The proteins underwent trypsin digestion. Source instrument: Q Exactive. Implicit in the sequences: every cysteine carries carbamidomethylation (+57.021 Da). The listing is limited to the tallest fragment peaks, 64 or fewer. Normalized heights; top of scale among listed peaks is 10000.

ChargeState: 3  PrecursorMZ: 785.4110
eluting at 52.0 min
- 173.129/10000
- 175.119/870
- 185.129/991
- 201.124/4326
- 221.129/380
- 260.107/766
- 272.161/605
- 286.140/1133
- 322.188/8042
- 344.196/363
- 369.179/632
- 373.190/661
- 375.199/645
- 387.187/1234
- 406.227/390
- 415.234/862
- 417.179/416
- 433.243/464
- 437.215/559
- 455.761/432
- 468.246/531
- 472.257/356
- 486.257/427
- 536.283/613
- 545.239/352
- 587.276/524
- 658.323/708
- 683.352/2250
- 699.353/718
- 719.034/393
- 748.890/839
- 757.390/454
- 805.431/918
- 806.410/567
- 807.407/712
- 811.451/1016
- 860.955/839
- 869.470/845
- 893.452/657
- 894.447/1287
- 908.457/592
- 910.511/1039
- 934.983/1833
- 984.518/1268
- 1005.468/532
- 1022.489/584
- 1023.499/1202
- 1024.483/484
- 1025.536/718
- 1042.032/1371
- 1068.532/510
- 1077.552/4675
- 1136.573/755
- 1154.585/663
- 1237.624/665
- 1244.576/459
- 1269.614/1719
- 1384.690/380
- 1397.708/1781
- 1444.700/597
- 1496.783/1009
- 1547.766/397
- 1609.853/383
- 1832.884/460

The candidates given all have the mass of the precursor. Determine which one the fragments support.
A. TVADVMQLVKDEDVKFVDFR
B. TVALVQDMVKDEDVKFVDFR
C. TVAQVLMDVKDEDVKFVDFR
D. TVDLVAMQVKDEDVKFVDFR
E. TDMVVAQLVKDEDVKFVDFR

Best fit: A

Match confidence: 99%
Peak identities:
* 175.12 = y1
* 322.19 = y2
* 437.22 = y3
* 536.28 = y4
* 683.35 = y5
* 811.45 = y6
* 406.23 = y6^2
* 910.51 = y7
* 455.76 = y7^2
* 1025.54 = y8
* 1154.59 = y9
* 1269.61 = y10
* 1397.71 = y11
* 699.35 = y11^2
* 1496.78 = y12
* 748.89 = y12^2
* 1609.85 = y13
* 805.43 = y13^2
* 869.47 = y14^2
* 934.98 = y15^2
* 984.52 = y16^2
* 1042.03 = y17^2
* 1077.55 = y18^2
* 201.12 = b2
* 272.16 = b3
* 387.19 = b4
* 486.26 = b5
* 1444.70 = b13
* 1136.57 = y9-18
* 860.96 = y14-17^2
* 369.18 = b4-18
* 468.25 = b5-18
* 173.13 = a2
* 260.11 = int(MQ)
* 286.14 = int(VAD)
* 373.19 = int(MQL)
* 417.18 = int(ADVM)
* 472.26 = int(VMQL)